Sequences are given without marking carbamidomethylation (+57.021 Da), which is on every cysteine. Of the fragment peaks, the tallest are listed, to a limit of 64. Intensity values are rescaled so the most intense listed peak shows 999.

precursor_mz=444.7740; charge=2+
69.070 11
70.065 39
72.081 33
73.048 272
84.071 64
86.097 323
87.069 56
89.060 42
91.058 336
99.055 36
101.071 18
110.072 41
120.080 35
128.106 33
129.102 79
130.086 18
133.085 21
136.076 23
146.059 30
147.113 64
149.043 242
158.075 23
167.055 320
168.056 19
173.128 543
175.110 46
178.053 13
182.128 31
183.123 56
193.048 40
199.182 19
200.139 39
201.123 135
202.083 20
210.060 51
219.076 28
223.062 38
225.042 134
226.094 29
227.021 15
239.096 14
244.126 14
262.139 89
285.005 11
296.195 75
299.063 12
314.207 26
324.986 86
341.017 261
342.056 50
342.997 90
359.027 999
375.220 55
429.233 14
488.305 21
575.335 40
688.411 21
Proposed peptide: SIISLLDK (confidence 99%)
Modified residues: none
Formula: C40H73N9O13
Calculated mass: 887.5328 Da
Observed mass: 887.533 Da
Order not shown by the fragments: S1-I2
Assigned peaks: 86.097 = immonium L/I, 129.102 = y1-H2O, 130.086 = y1-NH3, 147.113 = y1, 173.128 = a2, 201.123 = b2, 244.126 = y2-H2O, 262.139 = y2, 296.195 = b3-H2O, 314.207 = b3, 375.220 = y3, 429.233 = int(SLLD), 488.305 = y4, 575.335 = y5, 688.411 = y6

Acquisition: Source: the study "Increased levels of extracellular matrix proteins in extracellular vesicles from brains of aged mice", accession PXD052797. Sampled organism(s): Mus musculus. Cleavage enzyme: trypsin. Mass spectrometer: Q Exactive HF.